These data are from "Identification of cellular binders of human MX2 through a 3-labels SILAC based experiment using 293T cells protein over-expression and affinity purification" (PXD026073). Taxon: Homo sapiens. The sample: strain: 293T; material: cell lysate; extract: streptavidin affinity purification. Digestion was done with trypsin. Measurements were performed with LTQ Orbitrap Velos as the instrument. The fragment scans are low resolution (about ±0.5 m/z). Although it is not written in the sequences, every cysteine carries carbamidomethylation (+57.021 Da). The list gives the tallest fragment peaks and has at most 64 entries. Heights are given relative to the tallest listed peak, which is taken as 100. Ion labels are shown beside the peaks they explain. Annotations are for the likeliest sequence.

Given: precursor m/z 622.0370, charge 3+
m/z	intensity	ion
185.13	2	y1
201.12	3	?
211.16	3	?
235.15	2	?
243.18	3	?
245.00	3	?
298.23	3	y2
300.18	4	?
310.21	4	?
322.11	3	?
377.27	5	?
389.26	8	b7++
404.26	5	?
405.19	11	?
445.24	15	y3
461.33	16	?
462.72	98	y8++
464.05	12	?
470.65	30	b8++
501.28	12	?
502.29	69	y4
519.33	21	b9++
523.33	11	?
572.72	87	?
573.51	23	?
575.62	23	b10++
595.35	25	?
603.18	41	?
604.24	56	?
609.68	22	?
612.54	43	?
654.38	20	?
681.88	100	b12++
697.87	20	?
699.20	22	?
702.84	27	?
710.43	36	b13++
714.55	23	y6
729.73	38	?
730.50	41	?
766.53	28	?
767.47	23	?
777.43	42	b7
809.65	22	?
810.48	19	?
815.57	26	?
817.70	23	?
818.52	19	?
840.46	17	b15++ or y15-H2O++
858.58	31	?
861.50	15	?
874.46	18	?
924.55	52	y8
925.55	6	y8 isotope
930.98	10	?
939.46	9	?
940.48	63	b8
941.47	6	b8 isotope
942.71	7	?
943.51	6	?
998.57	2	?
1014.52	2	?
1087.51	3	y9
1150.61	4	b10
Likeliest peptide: R[Label:13C(6)15N(4)]VVPSDLYPLVLGFLR[Label:13C(6)15N(4)]
P(correct): 0.99
Other contenders: -
Modified residues: a heavy SILAC label on R1 and a heavy SILAC label on R16 | Monoisotopic mass: 1863.0885 Da | Bond coverage: 8 of 15 | Source protein: Nucleolar and coiled-body phosphoprotein 1 (NOLC1, Q14978) | Location: 8-23 | Organism: Homo sapiens | Observed mass: 1863.089 Da